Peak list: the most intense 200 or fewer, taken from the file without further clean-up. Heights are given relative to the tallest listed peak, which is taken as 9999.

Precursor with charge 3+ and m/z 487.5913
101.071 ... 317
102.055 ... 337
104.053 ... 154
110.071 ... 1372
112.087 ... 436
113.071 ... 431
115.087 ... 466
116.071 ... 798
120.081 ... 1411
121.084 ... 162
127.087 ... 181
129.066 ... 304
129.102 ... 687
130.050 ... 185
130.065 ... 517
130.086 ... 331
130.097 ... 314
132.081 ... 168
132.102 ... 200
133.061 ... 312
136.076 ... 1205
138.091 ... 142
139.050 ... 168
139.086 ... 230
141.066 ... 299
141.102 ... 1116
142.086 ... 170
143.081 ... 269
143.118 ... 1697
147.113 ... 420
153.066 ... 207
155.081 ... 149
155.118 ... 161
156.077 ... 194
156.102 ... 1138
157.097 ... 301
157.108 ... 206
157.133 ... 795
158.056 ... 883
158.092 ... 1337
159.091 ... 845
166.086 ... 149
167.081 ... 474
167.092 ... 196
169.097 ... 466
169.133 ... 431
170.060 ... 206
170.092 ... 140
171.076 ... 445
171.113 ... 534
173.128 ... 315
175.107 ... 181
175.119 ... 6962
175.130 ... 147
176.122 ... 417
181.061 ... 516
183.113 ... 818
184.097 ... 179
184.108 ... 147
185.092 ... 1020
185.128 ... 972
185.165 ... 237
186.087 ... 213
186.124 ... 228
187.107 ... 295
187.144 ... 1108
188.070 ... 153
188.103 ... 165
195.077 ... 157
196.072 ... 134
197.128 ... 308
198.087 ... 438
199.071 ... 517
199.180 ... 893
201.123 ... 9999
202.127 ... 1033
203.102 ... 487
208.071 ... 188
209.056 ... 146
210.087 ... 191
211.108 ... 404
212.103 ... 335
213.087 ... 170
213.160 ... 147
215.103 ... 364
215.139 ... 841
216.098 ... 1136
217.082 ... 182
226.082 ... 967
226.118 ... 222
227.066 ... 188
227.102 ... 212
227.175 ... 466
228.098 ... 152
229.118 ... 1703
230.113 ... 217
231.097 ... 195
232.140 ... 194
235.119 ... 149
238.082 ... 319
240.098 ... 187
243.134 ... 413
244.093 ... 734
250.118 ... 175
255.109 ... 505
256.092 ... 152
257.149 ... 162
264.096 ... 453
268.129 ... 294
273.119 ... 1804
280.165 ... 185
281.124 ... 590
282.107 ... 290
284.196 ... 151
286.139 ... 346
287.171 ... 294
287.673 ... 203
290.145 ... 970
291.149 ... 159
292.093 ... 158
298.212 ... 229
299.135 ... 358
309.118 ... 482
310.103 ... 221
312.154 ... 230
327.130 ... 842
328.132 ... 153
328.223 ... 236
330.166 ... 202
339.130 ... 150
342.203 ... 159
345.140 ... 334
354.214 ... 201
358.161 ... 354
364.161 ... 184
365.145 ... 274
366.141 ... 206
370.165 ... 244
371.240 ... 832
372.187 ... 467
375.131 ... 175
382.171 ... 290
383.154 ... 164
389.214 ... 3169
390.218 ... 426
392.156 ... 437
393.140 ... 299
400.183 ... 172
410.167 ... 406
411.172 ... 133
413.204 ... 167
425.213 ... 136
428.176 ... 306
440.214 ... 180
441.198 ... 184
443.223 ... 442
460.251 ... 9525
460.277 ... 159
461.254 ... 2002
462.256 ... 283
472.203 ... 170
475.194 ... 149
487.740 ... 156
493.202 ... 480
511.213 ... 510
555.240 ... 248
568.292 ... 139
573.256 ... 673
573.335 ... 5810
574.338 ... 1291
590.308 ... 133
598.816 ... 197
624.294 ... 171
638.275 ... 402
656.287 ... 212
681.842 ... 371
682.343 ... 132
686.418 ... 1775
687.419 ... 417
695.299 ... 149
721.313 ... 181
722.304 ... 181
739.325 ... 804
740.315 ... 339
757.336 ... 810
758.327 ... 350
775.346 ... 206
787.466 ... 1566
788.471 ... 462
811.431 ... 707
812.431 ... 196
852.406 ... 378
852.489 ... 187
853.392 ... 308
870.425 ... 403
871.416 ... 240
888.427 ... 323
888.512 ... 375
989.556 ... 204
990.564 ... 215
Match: DIENTTTLIAVDR - near certain, 99%
Theoretical neutral mass: 1459.7518 Da | Mass error: +0.2 ppm | Explained intensity: 64% | Bond coverage: 11 of 12 | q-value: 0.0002 | Source protein: Cytosol aminopeptidase domain-containing protein (Bma-lap-2, A0A4E9FSX9) | Protein positions: 58-70 | Precursor neutral mass: 1459.752 Da
Peak assignments: 102.06 imm(E), 112.09 imm(R-NH3), 143.12 internal AV-CO, 157.11 y1-H2O, 157.13 internal IA-CO, 158.09 y1-NH3, 171.11 internal AV, 175.11 internal TT-CO, 175.12 y1, 176.12 y1 M+1, 185.09 internal TT-H2O, 185.13 internal IA, 187.11 internal VD-CO, 187.14 internal TL-CO, 188.10 internal NT-CO, 197.13 internal TL-H2O, 198.09 internal NT-H2O, 199.18 internal LI-CO, 201.12 a2, 202.13 a2 M+1, 203.10 internal TT, 211.11 b2-H2O, 215.10 internal VD, 215.14 internal TL, 216.10 internal NT, 226.08 internal EN-H2O, 227.18 internal LI, 229.12 b2, 243.13 internal IE, 244.09 internal EN, 273.12 y2-NH3, 284.20 internal IAV, 286.14 internal AVD, 287.17 y5++, 287.67 y5++ M+1, 290.15 y2, 291.15 y2 M+1, 298.21 internal LIA, 327.13 internal ENT-H2O, 328.13 internal ENT-H2O M+1, 328.22 internal TLI, 330.17 a3, 345.14 internal ENT, 358.16 b3, 372.19 y3-NH3, 389.21 y3, 390.22 y3 M+1, 443.22 y4-NH3, 460.25 y4, 461.25 y4 M+1, 462.26 y4 M+2, 472.20 b4, 555.24 b5-H2O, 573.26 b5, 573.34 y5, 574.34 y5 M+1, 656.29 b6-H2O, 686.42 y6, 687.42 y6 M+1, 757.34 b7-H2O, 758.33 b7-NH3, 775.35 b7, 787.47 y7, 788.47 y7 M+1, 870.43 b8-H2O, 888.43 b8, 888.51 y8, 989.56 y9, 990.56 y9 M+1

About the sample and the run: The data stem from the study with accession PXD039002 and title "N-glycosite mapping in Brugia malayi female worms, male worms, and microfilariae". Species: Brugia malayi. Sample conditions: material: microfilariae; time: microfilariae; treatment: PNGase F deglycosylation in 18O water; extract: total tryptic peptides (no enrichment). The enzyme used for digestion was trypsin. For these measurements the instrument was Q Exactive and fragmentation was done by HCD.